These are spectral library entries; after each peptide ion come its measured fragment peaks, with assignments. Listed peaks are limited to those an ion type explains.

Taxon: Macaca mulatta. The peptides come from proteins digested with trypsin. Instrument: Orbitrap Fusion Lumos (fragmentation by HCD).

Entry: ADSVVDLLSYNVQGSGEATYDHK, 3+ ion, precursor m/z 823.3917
159.076 17 "a2"; 159.113 22 "internal SV-CO"; 187.071 31 "b2"; 187.108 20 "internal SV"; 201.123 21 "internal LS"
229.119 12 "internal DL"; 256.093 79 "b3-H2O"; 274.104 56 "b3"; 278.114 16 "internal YN"; 284.172 38 "y2"
328.186 23 "internal VDL"; 345.178 13 "a4"; 355.162 65 "b4-H2O"; 365.148 26 "internal SYN"; 373.172 30 "b4"
454.227 12 "b5-H2O"; 562.265 15 "y4"; 587.764 21 "y11-H2O++"; 663.312 22 "y5"; 734.347 26 "y6"
828.368 27 "y15++"; 884.910 16 "y16++"; 920.406 27 "y8"; 941.462 16 "y17++"; 998.966 18 "y18++"
1007.439 26 "y9"; 1047.430 17 "y10-NH3"; 1064.467 100 "y10"; 1175.507 63 "y11-NH3"; 1192.525 48 "y11"
1291.580 16 "y12"; 1292.588 20 "y12 isotope"; 1405.637 37 "y13"; 1568.707 20 "y14"; 1655.734 25 "y15"
Chance of being right: 0.99

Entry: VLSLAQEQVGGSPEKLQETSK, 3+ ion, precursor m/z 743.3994
173.129 25 "internal LS-CO"; 185.165 100 "a2"; 200.103 13 "internal AQ"; 201.124 23 "internal LS"; 213.160 48 "b2"
234.146 11 "y2"; 258.109 11 "internal QE"; 272.162 10 "internal SLA"; 282.182 28 "b3-H2O"; 300.193 28 "b3"
329.147 6 "internal AQE"; 335.194 15 "y3"; 371.231 6 "internal EKL"; 385.246 5 "internal LSLA"; 386.168 9 "internal QEQ"
395.266 7 "b4-H2O"; 457.208 6 "internal AQEQ"; 464.238 10 "y4"; 530.286 8 "y9++"; 592.297 10 "y5"
630.828 17 "y12++"; 680.362 10 "y13++"; 705.381 11 "y6"; 735.883 11 "y14-NH3++"; 799.911 7 "y15-H2O++"
808.914 26 "y15++"; 833.473 10 "y7"; 863.937 8 "y16-H2O++"; 864.434 24 "y16-NH3++"; 872.943 26 "y16++"
899.455 6 "y17-H2O++"; 908.462 66 "y17++"; 965.003 18 "y18++"; 999.515 8 "y19-H2O++"; 1000.010 13 "y19-NH3++"
1008.520 76 "y19++"; 1059.572 36 "y9"; 1065.064 10 "y20++"; 1146.603 8 "y10"; 1203.626 14 "y11"
1242.636 4 "y12-H2O"; 1243.641 5 "y12-H2O isotope"; 1260.649 76 "y12"; 1359.717 27 "y13"; 1470.745 5 "y14-NH3"
1487.771 9 "y14"; 1616.829 9 "y15"
Chance of being right: 0.99

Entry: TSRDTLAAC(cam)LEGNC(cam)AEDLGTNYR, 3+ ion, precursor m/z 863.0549
172.072 5 "internal GN"; 175.119 14 "y1"; 204.080 8 "internal AC(cam)-CO"; 232.075 12 "internal AC(cam)"; 243.134 9 "internal LE"
246.127 13 "internal C(cam)L-CO"; 274.123 8 "internal C(cam)L"; 303.112 5 "internal AAC(cam)"; 332.103 10 "internal GNC(cam)"; 338.182 16 "y2"
361.117 6 "internal C(cam)AE"; 403.163 11 "internal C(cam)LE"; 408.715 7 "b8++"; 452.225 16 "y3"; 476.147 6 "internal C(cam)AED"
488.729 9 "b9++"; 553.273 20 "y4"; 561.269 8 "b5"; 610.295 100 "y5"; 646.354 6 "a6"
674.348 29 "b6"; 717.389 9 "a7"; 723.379 69 "y6"; 745.385 57 "b7"; 775.341 13 "b14++"
788.424 14 "a8"; 816.422 88 "b8"; 838.405 67 "y7"; 948.457 14 "a9"; 949.447 17 "y8-H2O"
967.448 74 "y8"; 976.452 72 "b9"; 1020.477 9 "y9-H2O"; 1038.485 74 "y9"; 1061.535 24 "a10"
1089.538 27 "b10"; 1190.582 12 "a11"; 1198.513 36 "y10"; 1218.578 48 "b11"; 1275.602 17 "b12"
1312.560 17 "y11"; 1352.553 14 "y12-NH3"; 1361.651 6 "a13"; 1369.578 57 "y12"; 1389.645 22 "b13"
1480.618 9 "y13-H2O"; 1481.598 15 "y13-NH3"; 1498.624 30 "y13"
Chance of being right: 0.99

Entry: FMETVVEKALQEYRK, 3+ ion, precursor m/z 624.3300
173.130 3 "internal TV-CO"; 201.124 6 "internal TV"; 233.097 3 "internal ME-CO"; 251.122 96 "a2"; 261.091 5 "internal ME"
279.117 28 "b2"; 312.158 6 "internal ETV-H2O"; 330.166 6 "internal ETV"; 362.138 3 "internal MET"; 408.159 6 "b3"
418.739 3 "y6++"; 466.276 9 "y3"; 491.201 5 "b4-H2O"; 518.301 8 "y8++"; 573.818 5 "y9-H2O++"
582.824 7 "y9++"; 595.319 9 "y4"; 618.330 3 "parent-H2O+++"; 632.357 25 "y10++"; 681.894 25 "y11++"
723.386 16 "y5"; 723.899 5 "y12-NH3++"; 732.417 44 "y12++"; 787.933 19 "y13-H2O++"; 788.434 28 "y13-NH3++"
796.938 100 "y13++"; 836.465 17 "y6"; 853.465 3 "y14-H2O++"; 862.458 28 "y14++"; 907.500 27 "y7"
1035.588 12 "y8"; 1164.636 19 "y9"; 1263.699 10 "y10"
Chance of being right: 0.99

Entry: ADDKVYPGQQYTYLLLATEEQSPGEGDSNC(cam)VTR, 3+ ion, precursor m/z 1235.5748
175.119 6 "y1"; 276.168 8 "y2"; 456.173 6 "internal PGEGD"; 529.261 8 "b5"; 535.268 7 "y4"
596.259 14 "y11++"; 692.325 23 "b6"; 736.342 23 "y6"; 756.348 6 "b13-H2O++"; 765.352 7 "b13++"
821.894 8 "b14++"; 908.395 20 "y8"; 1094.460 8 "y10"; 1173.498 9 "y11-H2O"; 1191.506 100 "y11"
1278.539 45 "y12"; 1406.599 13 "y13"; 1407.599 13 "y13 isotope"; 1664.688 9 "y15"; 1755.862 8 "b15"
Chance of being right: 0.99

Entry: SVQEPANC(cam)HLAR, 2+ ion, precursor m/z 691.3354
159.112 20 "a2"; 175.118 26 "y1"; 187.107 17 "b2"; 230.112 8 "internal QE-CO"; 240.095 5 "internal QE-H2O"
246.155 9 "y2"; 258.109 28 "internal QE"; 315.166 23 "b3"; 444.212 12 "b4"; 469.734 24 "y8++"
589.275 9 "y10-H2O++"; 589.775 25 "y10-NH3++"; 656.325 10 "y5"; 841.415 11 "y7"; 938.462 100 "y8"
1067.505 34 "y9"; 1195.548 11 "y10"
Chance of being right: 0.99